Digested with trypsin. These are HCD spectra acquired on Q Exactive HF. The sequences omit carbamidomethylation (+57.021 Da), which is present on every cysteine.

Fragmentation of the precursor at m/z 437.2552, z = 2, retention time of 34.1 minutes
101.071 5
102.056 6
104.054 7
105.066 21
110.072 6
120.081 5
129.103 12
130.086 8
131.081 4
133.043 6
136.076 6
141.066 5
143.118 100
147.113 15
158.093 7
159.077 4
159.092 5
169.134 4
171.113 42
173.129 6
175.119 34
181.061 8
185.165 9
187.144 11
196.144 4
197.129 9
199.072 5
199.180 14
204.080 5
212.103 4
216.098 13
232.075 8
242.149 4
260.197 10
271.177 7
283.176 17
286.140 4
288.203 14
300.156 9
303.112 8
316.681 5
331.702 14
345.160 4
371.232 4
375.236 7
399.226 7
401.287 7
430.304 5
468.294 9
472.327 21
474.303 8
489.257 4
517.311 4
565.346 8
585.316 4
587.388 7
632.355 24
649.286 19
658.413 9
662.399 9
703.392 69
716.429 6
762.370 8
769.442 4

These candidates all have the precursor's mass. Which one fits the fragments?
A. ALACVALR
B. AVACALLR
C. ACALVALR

B, AVACALLR. How many b and y ions match? 2 for A, 9 for B and 4 for C.

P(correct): 99%
Fragment ions:
| m/z | ion |
|---|---|
| 143.118 | a2 |
| 703.392 | y6 |
| 171.113 | b2 |
| 175.119 | y1 |
| 632.355 | y5 |
| 472.327 | y4 |
| 288.203 | y2 |
| 303.112 | internal-ACA |
| 232.075 | internal-AC |
| 158.093 | y1-NH3 |
| 401.287 | y3 |
| 271.177 | y2-NH3 |
| 133.043 | imm. C(cam) |
| 316.681 | y5++ |
| 204.080 | internal-AC-CO |
| 242.149 | b3 |
| 345.160 | internal-CAL |